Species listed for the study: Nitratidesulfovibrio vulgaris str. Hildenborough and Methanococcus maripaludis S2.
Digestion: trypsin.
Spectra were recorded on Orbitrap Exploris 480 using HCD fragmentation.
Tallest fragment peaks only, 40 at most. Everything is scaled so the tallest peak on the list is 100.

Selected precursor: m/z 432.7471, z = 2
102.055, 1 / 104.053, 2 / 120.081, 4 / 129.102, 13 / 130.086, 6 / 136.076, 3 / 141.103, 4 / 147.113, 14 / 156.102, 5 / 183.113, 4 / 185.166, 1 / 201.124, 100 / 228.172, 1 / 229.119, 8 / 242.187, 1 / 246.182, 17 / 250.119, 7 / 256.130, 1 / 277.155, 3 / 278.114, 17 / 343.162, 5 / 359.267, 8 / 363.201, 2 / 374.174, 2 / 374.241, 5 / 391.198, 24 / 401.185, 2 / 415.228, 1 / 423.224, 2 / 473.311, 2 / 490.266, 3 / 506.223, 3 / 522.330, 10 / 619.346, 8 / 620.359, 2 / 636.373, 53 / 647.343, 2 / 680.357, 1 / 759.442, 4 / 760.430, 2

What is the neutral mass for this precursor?
From (m/z − 1.00728) × 2 we get 863.480 Da.

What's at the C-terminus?
The residue is lysine (K).

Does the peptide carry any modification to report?
No modification to report.

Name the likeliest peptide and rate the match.
DINYIVK
Confidence: 99%

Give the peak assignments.
a2 201.124 | y5 636.373 | int(INY) 391.198 | y2 246.182 | int(NY) 278.114 | y1 147.113 | y1-H2O 129.102 | y4 522.330 | y5-NH3 619.346 | y3 359.267 | b2 229.119 | int(NY-CO) 250.119 | y1-NH3 130.086 | b3 343.162 | int(NYIV) 490.266 | int(YI) 277.155 | imm Y 136.076 | b4 506.223 | y2-H2O 228.172

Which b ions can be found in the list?
b2, b3 and b4.